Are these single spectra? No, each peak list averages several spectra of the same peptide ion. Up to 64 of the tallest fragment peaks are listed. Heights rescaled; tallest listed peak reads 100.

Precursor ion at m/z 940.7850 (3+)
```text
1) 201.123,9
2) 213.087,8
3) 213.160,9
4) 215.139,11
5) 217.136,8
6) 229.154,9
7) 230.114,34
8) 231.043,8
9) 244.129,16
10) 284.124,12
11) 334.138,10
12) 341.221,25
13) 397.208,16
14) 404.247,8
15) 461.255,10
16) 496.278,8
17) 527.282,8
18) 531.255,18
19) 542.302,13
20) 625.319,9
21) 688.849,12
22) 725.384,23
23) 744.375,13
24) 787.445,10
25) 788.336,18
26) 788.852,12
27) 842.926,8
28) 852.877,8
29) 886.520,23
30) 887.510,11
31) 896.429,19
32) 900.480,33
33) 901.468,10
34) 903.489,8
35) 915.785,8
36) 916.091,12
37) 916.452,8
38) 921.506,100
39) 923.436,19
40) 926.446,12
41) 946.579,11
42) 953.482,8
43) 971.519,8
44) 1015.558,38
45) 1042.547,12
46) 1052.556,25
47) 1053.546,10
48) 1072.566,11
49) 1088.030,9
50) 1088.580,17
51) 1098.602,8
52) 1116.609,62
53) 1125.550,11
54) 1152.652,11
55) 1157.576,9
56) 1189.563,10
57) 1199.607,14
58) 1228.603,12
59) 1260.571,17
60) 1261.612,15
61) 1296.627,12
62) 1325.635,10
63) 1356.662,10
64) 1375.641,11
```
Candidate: LVFDRGVVETPC[Glutathione]FMPVGTYGTVK
Probability: 90%
Runners-up: none found
Modifications: glutathionylation on C12; Theoretical neutral mass: 2819.3332 Da; Cleavages seen: 10 of 22; Residues whose order the peaks leave open: L1-V2, F3-V7, P11-C12, P15-V16, G17-Y19, G20-K23
Peak identities:
  213.160 b2+
  229.154 y2-NH3+
  404.247 y4+
  461.255 y9++
  725.384 y7+
  787.445 b7+
  852.877 y13++
  886.520 b8+
  887.510 b8+ iso1
  903.489 y9-H2O+
  921.506 y9+
  1015.558 b9+
  1052.556 y10+
  1053.546 y10+ iso1
  1098.602 b10-H2O+
  1116.609 b10+
  1199.607 y11+

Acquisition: Taxonomy: Escherichia coli. How were the ions fragmented? By HCD.